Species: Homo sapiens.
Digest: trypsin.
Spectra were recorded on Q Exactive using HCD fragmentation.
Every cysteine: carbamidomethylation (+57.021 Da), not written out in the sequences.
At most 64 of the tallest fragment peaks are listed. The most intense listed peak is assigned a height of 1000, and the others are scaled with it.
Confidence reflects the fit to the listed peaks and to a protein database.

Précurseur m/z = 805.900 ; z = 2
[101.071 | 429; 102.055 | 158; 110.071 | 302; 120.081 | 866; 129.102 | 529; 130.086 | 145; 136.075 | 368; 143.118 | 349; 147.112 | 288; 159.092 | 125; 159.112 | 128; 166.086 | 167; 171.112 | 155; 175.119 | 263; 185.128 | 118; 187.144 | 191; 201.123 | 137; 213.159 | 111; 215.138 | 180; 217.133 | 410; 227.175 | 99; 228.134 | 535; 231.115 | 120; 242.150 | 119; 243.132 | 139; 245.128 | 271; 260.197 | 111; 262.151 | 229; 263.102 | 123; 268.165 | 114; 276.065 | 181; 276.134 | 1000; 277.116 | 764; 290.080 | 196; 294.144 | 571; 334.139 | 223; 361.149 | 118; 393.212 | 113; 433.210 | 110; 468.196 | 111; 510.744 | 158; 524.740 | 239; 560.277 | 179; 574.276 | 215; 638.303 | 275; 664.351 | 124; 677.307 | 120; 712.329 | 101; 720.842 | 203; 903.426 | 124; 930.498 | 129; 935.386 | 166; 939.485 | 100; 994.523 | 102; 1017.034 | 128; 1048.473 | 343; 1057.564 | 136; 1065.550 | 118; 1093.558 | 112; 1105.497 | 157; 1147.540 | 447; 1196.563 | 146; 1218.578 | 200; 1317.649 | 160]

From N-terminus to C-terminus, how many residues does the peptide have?
Residue count: 14.

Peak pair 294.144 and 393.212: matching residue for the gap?
Taking the difference yields 99.068, in agreement with valine (V), residue mass 99.068.

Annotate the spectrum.
101.071: imm Q
102.055: imm E
120.081: imm F
143.118: a_2+
166.086: y_1+
171.112: b_2+
268.165: b_3+
276.134: y_2-H2O+
277.116: y_2-NH3+
294.144: y_2+
393.212: y_3+
677.307: int. PFGCSK
712.329: y_12-NH3++
720.842: y_12++
1105.497: b_10+
1196.563: y_10+
1218.578: b_11+
1317.649: b_12+

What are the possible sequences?
GLPFGCSKEEIVQF (firm)

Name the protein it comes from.
Heterogeneous nuclear ribonucleoprotein H (HNRNPH1, P31943), residues 117 to 130 (not unique: other genes encoding it, 2).